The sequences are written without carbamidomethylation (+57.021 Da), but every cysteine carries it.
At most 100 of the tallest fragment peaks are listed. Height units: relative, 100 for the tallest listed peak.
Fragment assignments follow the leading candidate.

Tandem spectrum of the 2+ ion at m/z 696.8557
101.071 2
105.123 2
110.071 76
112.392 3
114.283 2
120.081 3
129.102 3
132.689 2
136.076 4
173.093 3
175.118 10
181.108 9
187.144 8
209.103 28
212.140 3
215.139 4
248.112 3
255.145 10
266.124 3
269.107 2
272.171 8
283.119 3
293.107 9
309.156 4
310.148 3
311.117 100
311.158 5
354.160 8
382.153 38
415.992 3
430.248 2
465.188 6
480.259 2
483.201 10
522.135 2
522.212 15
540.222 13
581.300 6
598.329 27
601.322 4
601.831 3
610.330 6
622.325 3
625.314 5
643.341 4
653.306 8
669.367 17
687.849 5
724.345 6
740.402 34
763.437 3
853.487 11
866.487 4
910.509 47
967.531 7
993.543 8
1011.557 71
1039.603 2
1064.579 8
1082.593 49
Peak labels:
175.118  y1 +R
272.171  y2 +P
598.329  y6
669.367  y7 +A
740.402  y8 +A
853.487  y9 +L
910.509  y10 +G
1011.557  y11 +T
1082.593  y12 +A
610.330  y13 2+ +H
311.117  b2 +(+42.01)-MH
382.153  b3 +A
483.201  b4 +T
540.222  b5 +G
653.306  b6 +L
724.345  b7 +A
255.145  y2-NH3
581.300  y6-NH3
993.543  y11-H2O
1064.579  y12-H2O
601.322  y13-H2O 2+
293.107  b2-H2O
465.188  b4-H2O
522.212  b5-H2O
283.119  a2
354.160  a3
625.314  a6
687.849  precursor-H2O 2+
173.093  int. AT
181.108  int. HA-CO
209.103  int. HA
310.148  int. HAT
110.071  imm(H)
Match: (+42.01)-MHATGLAAPAGTPR
How sure: near certain, 99%
Mods: acetylation on the N-terminus
Elemental formula: C59H97N19O18S
Calculated mass: 1391.6980 Da
Precursor mass error: -0.8 ppm
Bonds covered: 10 of 13
Neutral mass: 1391.697 Da

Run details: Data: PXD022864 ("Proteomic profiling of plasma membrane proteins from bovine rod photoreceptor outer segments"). The study covers Bos taurus and Mus musculus. Experimental condition: material: retina serial section; section number: 5. Cleaved with trypsin. MS2 spectra: HCD, acquired on Q Exactive HF.